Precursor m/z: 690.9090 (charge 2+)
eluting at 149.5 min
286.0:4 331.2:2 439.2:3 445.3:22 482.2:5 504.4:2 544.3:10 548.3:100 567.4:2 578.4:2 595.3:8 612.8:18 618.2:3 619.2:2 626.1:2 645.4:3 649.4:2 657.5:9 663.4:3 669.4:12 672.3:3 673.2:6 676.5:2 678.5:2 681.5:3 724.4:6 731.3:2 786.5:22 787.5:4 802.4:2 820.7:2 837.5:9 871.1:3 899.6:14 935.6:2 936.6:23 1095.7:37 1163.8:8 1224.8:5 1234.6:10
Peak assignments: y3 +IAK (331.2); y4 +N (445.3); y5 +V (544.3); y6 +I (657.5); y7 +E (786.5); y8 +I (899.6); y10 +PV (1095.7); y10(2+) (548.3); y11 +E (1224.8); y11(2+) (612.8); b2 +(+43.01)-IE (286.0); b4 +PV (482.2); b5 +I (595.3); b6 +E (724.4); b7 +I (837.5); b8 +V (936.6); b10 +NI (1163.8); b11 +A (1234.6); b5-NH3 (578.4); a5 (567.4); y7+i (787.5)
Possible identities: {"(+43.01)-IEPVIEIVNIAK": "85%", "none of these": "15%"}
PTMs: carbamylation on the N-terminus | Monoisotopic mass: 1379.8024 Da | Bond coverage: 10 of 11 | Source protein: Peptidase T (pepT, P55179) | Protein positions: 328-339 | Protein's organism: Bacillus subtilis | Measured neutral mass: 1379.803 Da

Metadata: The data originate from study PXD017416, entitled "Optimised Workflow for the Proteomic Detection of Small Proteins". The material is from Bacillus subtilis subsp. subtilis str. 168. Conditions of this sample: strain: 168 trp+; material: cells; extract: Lys-C digest; method: LTQ Orbitrap Elite, CID. The technique used to fragment the peptides was CID. MS2 resolution: low (0.5 m/z tolerance).